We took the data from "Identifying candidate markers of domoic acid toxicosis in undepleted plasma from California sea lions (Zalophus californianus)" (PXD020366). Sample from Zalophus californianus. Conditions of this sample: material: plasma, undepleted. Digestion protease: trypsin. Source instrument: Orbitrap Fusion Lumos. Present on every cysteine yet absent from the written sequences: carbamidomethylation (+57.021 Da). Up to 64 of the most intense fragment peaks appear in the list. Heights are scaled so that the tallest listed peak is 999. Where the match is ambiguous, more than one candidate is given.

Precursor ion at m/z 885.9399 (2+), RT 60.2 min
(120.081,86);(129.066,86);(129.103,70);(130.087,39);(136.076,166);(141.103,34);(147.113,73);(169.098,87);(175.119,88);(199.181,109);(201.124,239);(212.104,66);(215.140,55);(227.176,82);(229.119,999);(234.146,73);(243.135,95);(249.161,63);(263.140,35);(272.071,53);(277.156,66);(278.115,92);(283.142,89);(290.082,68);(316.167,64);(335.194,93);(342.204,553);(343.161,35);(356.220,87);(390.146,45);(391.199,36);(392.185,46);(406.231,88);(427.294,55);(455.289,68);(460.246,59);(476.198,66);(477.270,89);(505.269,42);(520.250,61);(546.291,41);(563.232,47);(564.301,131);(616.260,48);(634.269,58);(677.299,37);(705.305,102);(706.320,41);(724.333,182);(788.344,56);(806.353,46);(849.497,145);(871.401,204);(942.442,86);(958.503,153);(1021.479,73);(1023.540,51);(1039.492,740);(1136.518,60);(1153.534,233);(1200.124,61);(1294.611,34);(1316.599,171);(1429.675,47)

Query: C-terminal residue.
K (lysine).

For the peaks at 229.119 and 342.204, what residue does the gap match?
Gap of 113.085 observed, consistent with residue mass 113.084 for leucine or isoleucine (L/I).

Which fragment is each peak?
- immonium F, 120.08
- y1-H2O, 129.10
- y1-NH3, 130.09
- immonium Y, 136.08
- internal PA-CO, 141.10
- y1, 147.11
- internal PA, 169.10
- internal LL-CO, 199.18
- a2, 201.12
- internal NP, 212.10
- internal EL-CO, 215.14
- internal LL, 227.18
- b2, 229.12
- y2, 234.15
- internal EL, 243.14
- internal LY-CO, 249.16
- internal LY, 277.16
- internal YN, 278.12
- internal NPA, 283.14
- internal PAF, 316.17
- y3, 335.19
- b3, 342.20
- internal ELL, 356.22
- internal CSAA, 390.15
- internal LYN, 391.20
- y4, 406.23
- a4, 427.29
- b4, 455.29
- y5-NH3, 460.25
- internal PAFC, 476.20
- y5, 477.27
- y10^2+, 520.25
- y6-H2O, 546.29
- internal PAFCS, 563.23
- y6, 564.30
- internal PAFCSA, 634.27
- y7-H2O, 706.32
- y7, 724.33
- y8, 871.40
- y9, 942.44
- y10-H2O, 1021.48
- y10, 1039.49
- y11-NH3, 1136.52
- y11, 1153.53
- b11, 1294.61
- y12, 1316.60
- y13, 1429.68

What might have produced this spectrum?
VELLYNPAFCSAATSK, probability 0.99

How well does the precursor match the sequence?
Against the calculated m/z of 885.9402, the error is -0.3 ppm.

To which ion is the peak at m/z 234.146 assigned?
That peak, m/z 234.146, is y2: the last 2 residues (SK), charge 1+.

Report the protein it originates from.
Complement C3 (C3, A0A6J2C6Z1), residues 863 to 878.

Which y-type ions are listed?
y1, y2, y3, y4, y5, y6, y7, y8, y9, y10, y11, y12 and y13.